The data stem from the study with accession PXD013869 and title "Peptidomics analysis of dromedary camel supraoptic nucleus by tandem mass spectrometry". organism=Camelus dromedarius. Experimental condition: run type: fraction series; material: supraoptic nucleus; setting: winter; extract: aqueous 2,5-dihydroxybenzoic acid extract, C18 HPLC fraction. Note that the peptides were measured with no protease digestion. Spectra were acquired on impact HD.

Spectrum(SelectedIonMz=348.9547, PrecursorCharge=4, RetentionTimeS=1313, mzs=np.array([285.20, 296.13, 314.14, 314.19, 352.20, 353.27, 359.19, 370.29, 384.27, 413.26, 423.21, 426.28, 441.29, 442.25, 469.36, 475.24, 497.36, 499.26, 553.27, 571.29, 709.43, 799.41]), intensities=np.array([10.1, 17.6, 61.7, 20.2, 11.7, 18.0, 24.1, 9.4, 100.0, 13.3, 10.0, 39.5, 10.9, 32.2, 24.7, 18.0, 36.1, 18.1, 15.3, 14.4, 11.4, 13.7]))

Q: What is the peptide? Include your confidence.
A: VRKLPDLEKTGH, 0.99

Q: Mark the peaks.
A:
- y3, 314.14
- y4, 442.25
- y5, 571.29
- b3, 384.27
- b4, 497.36
- b6, 709.43
- y3-18, 296.13
- y5-18, 553.27
- a4, 469.36
- EKT internal, 359.19

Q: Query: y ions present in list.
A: y3, y4 and y5.

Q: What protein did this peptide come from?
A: Golgi-resident adenosine 3',5'-bisphosphate 3'-phosphatase (Cadr_000027413, A0A5N4CDG0), residues 291 to 302.

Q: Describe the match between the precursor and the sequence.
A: Theoretical m/z 348.9544; mass error +0.9 ppm.